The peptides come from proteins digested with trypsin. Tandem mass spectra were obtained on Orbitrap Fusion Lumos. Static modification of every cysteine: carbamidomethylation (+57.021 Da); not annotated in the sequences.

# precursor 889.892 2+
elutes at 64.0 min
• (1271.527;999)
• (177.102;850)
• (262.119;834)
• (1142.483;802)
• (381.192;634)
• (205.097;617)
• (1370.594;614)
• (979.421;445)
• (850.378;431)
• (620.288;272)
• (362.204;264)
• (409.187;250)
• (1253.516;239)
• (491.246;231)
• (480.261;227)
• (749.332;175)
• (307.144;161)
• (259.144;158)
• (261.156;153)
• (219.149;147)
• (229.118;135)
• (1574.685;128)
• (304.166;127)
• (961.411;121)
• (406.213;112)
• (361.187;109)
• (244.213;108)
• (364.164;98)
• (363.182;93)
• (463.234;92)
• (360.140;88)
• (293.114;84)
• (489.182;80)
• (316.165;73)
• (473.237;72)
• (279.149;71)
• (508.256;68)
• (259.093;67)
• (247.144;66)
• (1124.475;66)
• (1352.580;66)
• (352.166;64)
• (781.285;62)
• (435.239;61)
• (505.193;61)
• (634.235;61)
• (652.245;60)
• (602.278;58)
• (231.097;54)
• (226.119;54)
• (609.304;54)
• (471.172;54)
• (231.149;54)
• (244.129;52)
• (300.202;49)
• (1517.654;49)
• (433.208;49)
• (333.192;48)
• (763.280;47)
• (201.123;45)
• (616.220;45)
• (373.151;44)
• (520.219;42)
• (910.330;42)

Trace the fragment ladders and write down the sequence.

The precursor at m/z 889.892, charge 2+, has a neutral mass of 1777.769 Da.

The y ions, taken from the C-terminus, build up from water plus a proton (19.018):
y2 261.156: +242.138 = a gap that fits E + L/I, or K + N (order open)
y3 362.204: +101.048 = T
y4 491.246: +129.042 = E
y5 620.288: +129.042 = E
y6 749.332: +129.044 = E
y7 850.378: +101.046 = T
y8 979.421: +129.043 = E
y9 1142.483: +163.062 = Y
y10 1271.527: +129.044 = E
y11 1370.594: +99.067 = V
y12 1517.654: +147.060 = F
y13 1574.685: +57.031 = G
Whole peptide (MH+) minus the last y ion: 204.09 = a gap that fits F + G (order open)

b series, reading in from the N-terminus, initial value a proton (1.007):
b2 205.097: +204.090 = a gap that fits F + G (order open)
b3 262.119: +57.022 = G
b4 409.187: +147.068 = F
b5 508.256: +99.069 = V

The steps fix <gap 204.090>GFVEYETEEET<gap 242.138>, where a mass stands for residues that they leave open.

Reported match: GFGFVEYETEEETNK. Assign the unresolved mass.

204.090 Da is GF, whose residues add up to 204.090.
242.138 Da is NK, whose residues add up to 242.138.
Calculated mass 1777.768 Da; observed 1777.769 Da.

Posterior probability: 0.99
Peaks accounted for: y2 (261.156) | y3 (362.204) | y4 (491.246) | y5 (620.288) | y6 (749.332) | y7 (850.378) | y8 (979.421) | y9 (1142.483) | y10 (1271.527) | y11 (1370.594) | y12 (1517.654) | y13 (1574.685) | b2 (205.097) | b3 (262.119) | b4 (409.187) | b5 (508.256) | y2-NH3 (244.129) | y4-H2O (473.237) | y5-H2O (602.278) | y8-H2O (961.411) | y9-H2O (1124.475) | y10-H2O (1253.516) | y11-H2O (1352.580) | a2 (177.102) | a4 (381.192) | a5 (480.261) | internal VE-CO (201.123) | internal FV-CO (219.149) | internal VE (229.118) | internal ET (231.097) | internal FV (247.144) | internal EE (259.093) | internal EY (293.114) | internal GFV (304.166) | internal FGF (352.166) | internal ETE (360.140) | internal GFVE (433.208) | internal ETEE (489.182)